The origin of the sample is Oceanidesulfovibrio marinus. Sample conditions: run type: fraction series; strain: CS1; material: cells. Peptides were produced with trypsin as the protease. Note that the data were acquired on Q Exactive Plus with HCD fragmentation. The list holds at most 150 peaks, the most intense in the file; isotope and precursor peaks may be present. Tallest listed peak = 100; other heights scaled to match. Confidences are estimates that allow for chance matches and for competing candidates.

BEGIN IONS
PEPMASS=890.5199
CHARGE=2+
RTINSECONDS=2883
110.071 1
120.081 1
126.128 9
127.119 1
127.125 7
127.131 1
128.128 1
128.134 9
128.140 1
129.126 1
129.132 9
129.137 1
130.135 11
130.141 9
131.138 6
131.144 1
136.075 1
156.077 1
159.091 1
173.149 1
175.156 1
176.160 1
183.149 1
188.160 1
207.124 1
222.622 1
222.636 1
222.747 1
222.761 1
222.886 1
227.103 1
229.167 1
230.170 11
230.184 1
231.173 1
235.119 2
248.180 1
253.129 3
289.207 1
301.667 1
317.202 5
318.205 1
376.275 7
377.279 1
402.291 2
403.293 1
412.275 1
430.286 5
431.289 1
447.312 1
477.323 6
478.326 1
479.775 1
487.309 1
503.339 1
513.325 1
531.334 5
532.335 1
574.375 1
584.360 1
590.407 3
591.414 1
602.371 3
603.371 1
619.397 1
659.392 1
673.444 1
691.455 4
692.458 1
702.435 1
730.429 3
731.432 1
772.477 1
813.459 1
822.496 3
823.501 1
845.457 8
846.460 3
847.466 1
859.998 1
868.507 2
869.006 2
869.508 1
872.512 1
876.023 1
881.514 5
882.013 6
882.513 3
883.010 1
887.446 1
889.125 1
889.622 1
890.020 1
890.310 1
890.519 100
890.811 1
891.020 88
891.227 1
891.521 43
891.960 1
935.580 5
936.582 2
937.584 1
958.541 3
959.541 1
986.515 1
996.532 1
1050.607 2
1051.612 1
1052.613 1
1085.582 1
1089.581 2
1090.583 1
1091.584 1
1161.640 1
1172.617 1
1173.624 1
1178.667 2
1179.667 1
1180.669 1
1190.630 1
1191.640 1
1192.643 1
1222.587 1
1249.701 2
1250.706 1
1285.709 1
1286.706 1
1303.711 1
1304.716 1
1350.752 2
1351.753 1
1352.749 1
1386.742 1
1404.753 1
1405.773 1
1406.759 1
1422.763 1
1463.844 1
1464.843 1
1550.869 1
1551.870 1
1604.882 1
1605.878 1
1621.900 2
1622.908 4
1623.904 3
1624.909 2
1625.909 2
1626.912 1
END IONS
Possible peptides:
- [+229.1629]-SLTAQDLMTLTK[+229.1629] | confident
Molecular formula: C72[13C]8H140N16[15N]2O24S | Theoretical neutral mass: 1779.0218 Da | Precursor error: +2.0 ppm | Matched intensity: 90% | Observed mass: 1779.025 Da | Residues the ladder does not order: none
Peaks accounted for:
| m/z | ion |
|---|---|
| 376.275 | y1 +K[+229.1629] |
| 477.323 | y2 +T |
| 590.407 | y3 +L |
| 691.455 | y4 +T |
| 822.496 | y5 +M |
| 935.580 | y6 +L |
| 1050.607 | y7 +D |
| 1178.667 | y8 +Q |
| 1249.701 | y9 +A |
| 1350.752 | y10 +T |
| 1463.844 | y11 +L |
| 317.202 | b1 +[+229.1629]-S |
| 430.286 | b2 +L |
| 531.334 | b3 +T |
| 602.371 | b4 +A |
| 730.429 | b5 +Q |
| 845.457 | b6 +D |
| 958.541 | b7 +L |
| 1089.581 | b8 +M |
| 1190.630 | b9 +T |
| 1303.711 | b10 +L |
| 1404.753 | b11 +T |
| 673.444 | y4-H2O |
| 1161.640 | y8-NH3 |
| 412.275 | b2-H2O |
| 513.325 | b3-H2O |
| 584.360 | b4-H2O |
| 1172.617 | b9-H2O |
| 1285.709 | b10-H2O |
| 1386.742 | b11-H2O |
| 289.207 | a1 |
| 402.291 | a2 |
| 503.339 | a3 |
| 574.375 | a4 |
| 702.435 | a5 |
| 881.514 | prec-H2O++ |
| 890.519 | prec++ |
| 230.170 | cleaved tag |
| 126.128 | reporter ion |
| 127.119 | reporter ion |
| 127.125 | reporter ion |
| 127.131 | reporter ion |
| 128.128 | reporter ion |
| 128.134 | reporter ion |
| 128.140 | reporter ion |
| 129.126 | reporter ion |
| 129.132 | reporter ion |
| 129.137 | reporter ion |
| 130.135 | reporter ion |
| 130.141 | reporter ion |
| 131.138 | reporter ion |
| 131.144 | reporter ion |
| 231.173 | cleaved tag isotope |
| 318.205 | b1 isotope |
| 377.279 | y1 isotope |
| 403.293 | a2 isotope |
| 431.289 | b2 isotope |
| 478.326 | y2 isotope |
| 532.335 | b3 isotope |
| 591.414 | y3 isotope |
| 603.371 | b4 isotope |
| 692.458 | y4 isotope |
| 731.432 | b5 isotope |
| 823.501 | y5 isotope |
| 846.460 | b6 isotope |
| 847.466 | b6 2nd isotope |
| 882.013 | prec-H2O++ isotope |
| 882.513 | prec-H2O++ 2nd isotope |
| 883.010 | prec-H2O++ 3rd isotope |
| 891.020 | prec++ isotope |
| 891.521 | prec++ 2nd isotope |
| 936.582 | y6 isotope |
| 937.584 | y6 2nd isotope |
| 959.541 | b7 isotope |
| 1051.612 | y7 isotope |
| 1052.613 | y7 2nd isotope |
| 1090.583 | b8 isotope |
| 1091.584 | b8 2nd isotope |
| 1173.624 | b9-H2O isotope |
| 1179.667 | y8 isotope |
| 1180.669 | y8 2nd isotope |
| 1191.640 | b9 isotope |
| 1192.643 | b9 2nd isotope |
| 1250.706 | y9 isotope |
| 1286.706 | b10-H2O isotope |
| 1304.716 | b10 isotope |
| 1351.753 | y10 isotope |
| 1352.749 | y10 2nd isotope |
| 1464.843 | y11 isotope |